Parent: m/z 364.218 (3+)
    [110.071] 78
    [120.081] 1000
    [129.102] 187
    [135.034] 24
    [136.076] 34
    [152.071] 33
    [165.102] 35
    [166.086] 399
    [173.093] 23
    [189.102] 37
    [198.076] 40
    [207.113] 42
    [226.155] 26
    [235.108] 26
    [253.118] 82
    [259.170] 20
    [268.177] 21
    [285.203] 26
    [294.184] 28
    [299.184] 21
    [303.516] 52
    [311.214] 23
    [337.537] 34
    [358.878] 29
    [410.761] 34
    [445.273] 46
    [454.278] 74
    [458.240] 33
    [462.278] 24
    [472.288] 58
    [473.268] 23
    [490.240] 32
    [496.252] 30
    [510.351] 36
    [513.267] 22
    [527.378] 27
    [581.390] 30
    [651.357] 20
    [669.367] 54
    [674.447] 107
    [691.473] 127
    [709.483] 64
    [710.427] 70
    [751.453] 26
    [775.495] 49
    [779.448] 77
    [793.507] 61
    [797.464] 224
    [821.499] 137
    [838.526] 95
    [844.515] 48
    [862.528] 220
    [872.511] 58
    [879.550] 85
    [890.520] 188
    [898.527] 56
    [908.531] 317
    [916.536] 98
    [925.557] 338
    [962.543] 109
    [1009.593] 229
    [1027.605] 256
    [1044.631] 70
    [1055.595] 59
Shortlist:
  KKRPKAESF (0.99)
Modifications: none | Formula: C49H83N15O13 | Matched intensity: 52% | Source protein: Acylamino-acid-releasing enzyme (APEH, P13798) | Location: 168-176 | Protein's organism: Homo sapiens | Neutral mass: 1089.632 Da | Residues whose order the peaks leave open: R3-P4, K5-A6
Ion assignments: 120.081 [Imm-F] | 129.102 [b2 2+] | 166.086 [y1] | 226.155 [PK internal] | 235.108 [y2-H2O] | 253.118 [y2] | 285.203 [KR internal] | 311.214 [b5-NH3 2+] | 410.761 [b7-H2O 2+] | 454.278 [b8-H2O 2+] | 510.351 [b4] | 513.267 [PKAES internal] | 691.473 [b6-H2O] | 709.483 [b6] | 821.499 [b7-NH3] | 838.526 [b7] | 908.531 [b8-NH3] | 925.557 [b8] | 962.543 [y8]

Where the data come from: Sample source (organism): Homo sapiens. Sample details: material: primary tumor tissue (colon); clinical group: colorectal adenocarcinoma; extract: HLA class I peptides (W6/32 immunoprecipitation). Enzyme field: none; sample not digested. Mass spectrometer: Orbitrap Ascend.